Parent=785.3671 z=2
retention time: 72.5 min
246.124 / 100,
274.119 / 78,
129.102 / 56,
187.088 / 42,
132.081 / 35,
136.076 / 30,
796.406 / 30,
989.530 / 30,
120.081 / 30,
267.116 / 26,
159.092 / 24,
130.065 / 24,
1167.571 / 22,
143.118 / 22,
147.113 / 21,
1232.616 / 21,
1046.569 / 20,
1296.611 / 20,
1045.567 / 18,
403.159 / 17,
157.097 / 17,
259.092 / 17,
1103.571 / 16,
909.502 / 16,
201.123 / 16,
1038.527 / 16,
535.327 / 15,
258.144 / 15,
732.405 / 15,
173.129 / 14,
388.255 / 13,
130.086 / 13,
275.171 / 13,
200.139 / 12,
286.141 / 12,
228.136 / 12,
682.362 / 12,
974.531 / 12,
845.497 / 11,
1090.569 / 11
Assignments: 147.113 (y1 +K); 275.171 (y2 +Q); 388.255 (y3 +L); 535.327 (y4 +F); 682.362 (y5 +M(ox)); 796.406 (y6 +N); 909.502 (y7 +I); 1038.527 (y8 +E); 1167.571 (y9 +E); 1296.611 (y10 +E); 274.119 (b2 +SW); 403.159 (b3 +E); 129.102 (y1-H2O); 130.086 (y1-NH3); 258.144 (y2-NH3); 732.405 (y6-CH4SO); 974.531 (y8-CH4SO); 1103.571 (y9-CH4SO); 1232.616 (y10-CH4SO); 246.124 (a2); 200.139 (internal-IN-CO); 228.136 (internal-IN); 259.092 (internal-EE); 120.081 (imm(F)); 159.092 (imm(W))
Peptide call: SWEEEINM(ox)FLQK
How sure: near certain
Also possible: none in contention
Chemical formula: C70H104N16O23S | Monoisotopic mass: 1568.7181 Da | Explained intensity: 65% | Cleavages seen: 10 of 11 | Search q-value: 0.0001 | Precursor neutral mass: 1568.720 Da | Residues whose order the peaks leave open: S1-W2

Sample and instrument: Experimental condition: organism: Metallosphaera javensis; material: whole cells; treatment: none (host monoculture). The protease used was trypsin. Fragmentation by HCD; spectra measured on Orbitrap Exploris 480.